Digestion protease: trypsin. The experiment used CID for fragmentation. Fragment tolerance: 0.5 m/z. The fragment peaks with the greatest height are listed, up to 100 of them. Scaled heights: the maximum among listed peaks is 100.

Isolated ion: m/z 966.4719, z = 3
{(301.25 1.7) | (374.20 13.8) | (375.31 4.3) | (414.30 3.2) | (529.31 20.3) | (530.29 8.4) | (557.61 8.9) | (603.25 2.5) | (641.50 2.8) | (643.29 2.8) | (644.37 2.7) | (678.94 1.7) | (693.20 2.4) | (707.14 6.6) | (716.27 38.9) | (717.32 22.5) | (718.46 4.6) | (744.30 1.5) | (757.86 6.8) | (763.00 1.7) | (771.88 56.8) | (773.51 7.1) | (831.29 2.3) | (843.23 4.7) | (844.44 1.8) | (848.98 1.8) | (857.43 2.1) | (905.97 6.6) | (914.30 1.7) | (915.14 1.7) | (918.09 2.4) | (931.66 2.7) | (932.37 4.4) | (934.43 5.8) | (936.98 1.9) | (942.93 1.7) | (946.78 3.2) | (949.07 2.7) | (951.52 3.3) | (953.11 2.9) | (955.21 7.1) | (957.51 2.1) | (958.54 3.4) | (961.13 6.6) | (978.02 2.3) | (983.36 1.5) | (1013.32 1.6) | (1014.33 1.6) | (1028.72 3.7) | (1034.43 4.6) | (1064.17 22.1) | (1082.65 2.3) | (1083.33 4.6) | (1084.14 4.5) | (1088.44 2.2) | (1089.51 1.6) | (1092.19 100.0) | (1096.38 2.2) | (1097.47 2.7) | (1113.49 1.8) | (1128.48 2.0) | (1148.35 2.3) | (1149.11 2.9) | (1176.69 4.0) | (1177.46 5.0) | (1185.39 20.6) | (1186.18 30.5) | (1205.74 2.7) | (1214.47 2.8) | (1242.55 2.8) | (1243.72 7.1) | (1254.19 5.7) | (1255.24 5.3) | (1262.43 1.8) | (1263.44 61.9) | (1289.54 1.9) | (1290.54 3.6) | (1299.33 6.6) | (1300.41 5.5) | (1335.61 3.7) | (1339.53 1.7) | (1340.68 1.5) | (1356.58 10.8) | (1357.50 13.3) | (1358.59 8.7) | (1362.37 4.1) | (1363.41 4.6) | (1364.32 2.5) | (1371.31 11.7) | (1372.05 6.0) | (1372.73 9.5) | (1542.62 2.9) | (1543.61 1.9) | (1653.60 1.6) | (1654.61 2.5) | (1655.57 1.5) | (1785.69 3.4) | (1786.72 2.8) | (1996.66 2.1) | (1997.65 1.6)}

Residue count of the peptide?
The peptide has 28 residues.

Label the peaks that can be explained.
374.20: y4, 603.25: y7 +GGD, 716.27: y8 +L, 831.29: y9 +D, 1088.44: y12 +GSL, 1356.58: y15 +PGN, 1299.33: y27++, 414.30: b2 +(tmt)-AL, 529.31: b3 +D, 643.29: b4 +N, 843.23: b6 +EA, 957.51: b8 +GG, 557.61: b9++ +R, 641.50: b11++ +PA, 771.88: b13++ +ME, 1362.37: b27++, 1263.44: b11-H2O, 1185.39: y25++ or y13-NH3, 375.31: y4 M+1, 530.29: b3 M+1, 717.32: y8 M+1, 1089.51: y12 M+1

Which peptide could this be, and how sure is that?
(tmt)-ALDNEAGGRPAMEPGNGSLDLGGDAAGR (almost certain)

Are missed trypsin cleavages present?
Count: 0.

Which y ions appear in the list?
y4, y7, y8, y9, y12, y15 and y27.

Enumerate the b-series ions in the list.
b2, b3, b4, b6, b8, b9, b11, b13 and b27.

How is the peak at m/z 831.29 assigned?
The annotation at m/z 831.29 is y9, which stands for the last 9 residues (DLGGDAAGR), charge 1+.